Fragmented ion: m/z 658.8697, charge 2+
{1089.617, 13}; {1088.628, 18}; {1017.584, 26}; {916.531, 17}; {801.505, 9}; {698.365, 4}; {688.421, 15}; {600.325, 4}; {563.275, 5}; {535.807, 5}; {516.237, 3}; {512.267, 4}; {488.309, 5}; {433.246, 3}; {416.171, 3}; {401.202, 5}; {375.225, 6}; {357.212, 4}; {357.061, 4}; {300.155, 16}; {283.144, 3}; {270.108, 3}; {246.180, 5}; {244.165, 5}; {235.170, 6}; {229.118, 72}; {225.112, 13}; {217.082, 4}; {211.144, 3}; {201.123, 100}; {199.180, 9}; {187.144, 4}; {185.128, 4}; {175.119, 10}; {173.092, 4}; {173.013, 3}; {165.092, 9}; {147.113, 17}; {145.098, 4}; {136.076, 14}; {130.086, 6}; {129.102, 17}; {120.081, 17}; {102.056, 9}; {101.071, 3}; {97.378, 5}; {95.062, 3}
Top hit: DLATDLSLIEVK
Probability: 0.99
Close rivals: none
Modified residues: none | Error: +1.0 ppm | Share of listed intensity explained: 71% | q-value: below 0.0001 | Observed mass: 1315.725 Da | Residues the ladder does not order: D1-L2, S7-L8
Annotated peaks: 201.12 [a2], 229.12 [b2], 1017.58 [y9], 1088.63 [y10], 129.10 [y1-H2O], 147.11 [y1], 916.53 [y8], 300.16 [b3], 688.42 [y6], 801.51 [y7], 102.06 [imm. E], 375.23 [y3], 130.09 [y1-NH3], 488.31 [y4], 535.81 [y10-H2O^2], 246.18 [y2], 401.20 [b4], 357.21 [y3-H2O], 173.09 [AT internal], 145.10 [AT-CO internal], 217.08 [TD internal], 185.13 [LA internal], 516.24 [b5]

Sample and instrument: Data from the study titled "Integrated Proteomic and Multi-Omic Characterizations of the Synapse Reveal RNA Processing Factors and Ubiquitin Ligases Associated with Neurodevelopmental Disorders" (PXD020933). Species listed for the study: Homo sapiens and Mus musculus. Sample conditions: strain: hiPSC-derived induced neurons; material: induced neurons; time: 3 weeks; extract: postsynaptic density fraction. Enzyme: trypsin. Which instrument and fragmentation? Q Exactive and HCD.